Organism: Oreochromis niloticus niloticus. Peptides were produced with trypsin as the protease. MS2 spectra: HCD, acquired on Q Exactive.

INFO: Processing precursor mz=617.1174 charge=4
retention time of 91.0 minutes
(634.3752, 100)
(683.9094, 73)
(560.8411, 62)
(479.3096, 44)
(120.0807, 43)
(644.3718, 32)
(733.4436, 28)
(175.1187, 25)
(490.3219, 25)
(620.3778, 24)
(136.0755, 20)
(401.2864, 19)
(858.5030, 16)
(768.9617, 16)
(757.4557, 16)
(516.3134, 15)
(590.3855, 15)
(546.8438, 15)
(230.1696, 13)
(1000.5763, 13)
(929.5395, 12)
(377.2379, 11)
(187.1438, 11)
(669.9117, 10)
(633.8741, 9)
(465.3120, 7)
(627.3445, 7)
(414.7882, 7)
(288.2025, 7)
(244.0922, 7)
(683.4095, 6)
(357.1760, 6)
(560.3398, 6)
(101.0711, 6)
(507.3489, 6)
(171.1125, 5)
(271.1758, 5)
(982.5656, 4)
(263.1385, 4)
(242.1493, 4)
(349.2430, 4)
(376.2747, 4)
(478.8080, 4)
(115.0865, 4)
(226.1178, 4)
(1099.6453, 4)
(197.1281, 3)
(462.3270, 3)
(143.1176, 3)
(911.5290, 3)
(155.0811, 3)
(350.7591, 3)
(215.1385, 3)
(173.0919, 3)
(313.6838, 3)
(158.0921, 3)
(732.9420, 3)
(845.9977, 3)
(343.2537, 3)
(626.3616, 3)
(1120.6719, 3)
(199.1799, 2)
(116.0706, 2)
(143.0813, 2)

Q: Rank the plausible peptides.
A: [TMT6plex]-LK[TMT6plex]QEYFVVAATLQDIIR
P(correct): 99%
Runners-up: none

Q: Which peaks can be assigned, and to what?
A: 101.0711 -> Imm-Q, 115.0865 -> int AA-CO, 120.0807 -> Imm-F, 136.0755 -> Imm-Y, 143.0813 -> int AA, 143.1176 -> int VA-CO, 155.0811 -> int AT-H2O, 158.0921 -> y1-NH3, 171.1125 -> int VA, 173.0919 -> int AT, 175.1187 -> y1, 187.1438 -> int TL-CO, 197.1281 -> int TL-H2O, 215.1385 -> int TL, 230.1696 -> cleaved tag, 242.1493 -> int LQ, 244.0922 -> int QD, 271.1758 -> y2-NH3, 288.2025 -> y2, 313.6838 -> y5-H2O++, 343.2537 -> b1, 350.7591 -> b2++, 357.1760 -> int LQD, 401.2864 -> y3, 414.7882 -> b3++, 479.3096 -> b4++, 516.3134 -> y4, 560.8411 -> b5++, 626.3616 -> y5-H2O, 627.3445 -> y5-NH3, 634.3752 -> b6++, 644.3718 -> y5, 683.9094 -> b7++, 733.4436 -> b8++, 757.4557 -> y6, 768.9617 -> b9++, 845.9977 -> b11-H2O++, 858.5030 -> y7, 911.5290 -> y8-H2O, 929.5395 -> y8, 982.5656 -> y9-H2O, 1000.5763 -> y9, 1099.6453 -> y10, 1120.6719 -> b5

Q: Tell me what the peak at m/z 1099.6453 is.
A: The peak at m/z 1099.6453 is y10: the last 10 residues (VAATLQDIIR), charge 1+.

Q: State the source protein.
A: Glycogen phosphorylase, muscle form (PYGM, P00489, Oryctolagus cuniculus), residues 294 to 310; the same sequence is also encoded elsewhere (other genes: 2).

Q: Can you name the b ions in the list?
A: b1, b2, b3, b4, b5, b6, b7, b8 and b9.

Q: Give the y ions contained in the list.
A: y1, y2, y3, y4, y5, y6, y7, y8, y9 and y10.